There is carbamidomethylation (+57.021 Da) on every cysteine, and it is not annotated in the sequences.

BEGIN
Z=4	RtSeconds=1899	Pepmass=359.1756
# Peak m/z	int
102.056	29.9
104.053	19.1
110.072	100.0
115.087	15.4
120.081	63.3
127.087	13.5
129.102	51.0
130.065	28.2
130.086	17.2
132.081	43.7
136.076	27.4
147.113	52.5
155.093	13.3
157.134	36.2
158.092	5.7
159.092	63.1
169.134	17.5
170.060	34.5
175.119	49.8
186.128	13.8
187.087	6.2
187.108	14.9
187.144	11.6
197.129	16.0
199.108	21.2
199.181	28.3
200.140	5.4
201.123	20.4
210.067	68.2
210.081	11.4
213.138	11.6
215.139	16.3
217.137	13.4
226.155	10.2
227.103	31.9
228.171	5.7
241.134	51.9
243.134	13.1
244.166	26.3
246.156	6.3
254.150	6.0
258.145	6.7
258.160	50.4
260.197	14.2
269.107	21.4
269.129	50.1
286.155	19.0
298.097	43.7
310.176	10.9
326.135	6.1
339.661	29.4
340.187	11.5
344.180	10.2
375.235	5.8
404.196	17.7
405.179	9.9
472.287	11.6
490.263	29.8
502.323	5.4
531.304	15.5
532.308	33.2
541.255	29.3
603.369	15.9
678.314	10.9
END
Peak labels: immonium E = 102.056, immonium M = 104.053, immonium H = 110.072, y(1)-H2O = 129.102, y(1)-NH3 = 130.086, y(1) = 147.113, immonium W = 159.092, y(2)-H2O = 226.155, y(2) = 244.166, a(2) = 258.160, b(2) = 286.155, y(5)^2 = 339.661, int. PEI = 340.187, y(3) = 404.196, y(6)^2 = 405.179, y(4) = 541.255, y(5) = 678.314
Top hit: WVPEIMHHCPK [99%]
Mods: only the fixed ones
Backbone bonds with an ion: 7 of 10
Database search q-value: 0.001

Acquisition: Sample origin: Macrostomum lignano. Footprint, tail tissue or PNA pull-down proteins reduced (DTT), alkylated (iodoacetamide), digested with trypsin, chymotrypsin, V8, LysC or LysN, ZipTip C18 cleanup; nano-HPLC C18 column coupled to Q Exactive. Experimental condition: strain: DV1; material: tail tissue; extract: deglycosylated. Digest: trypsin. Which instrument and fragmentation? Q Exactive and HCD.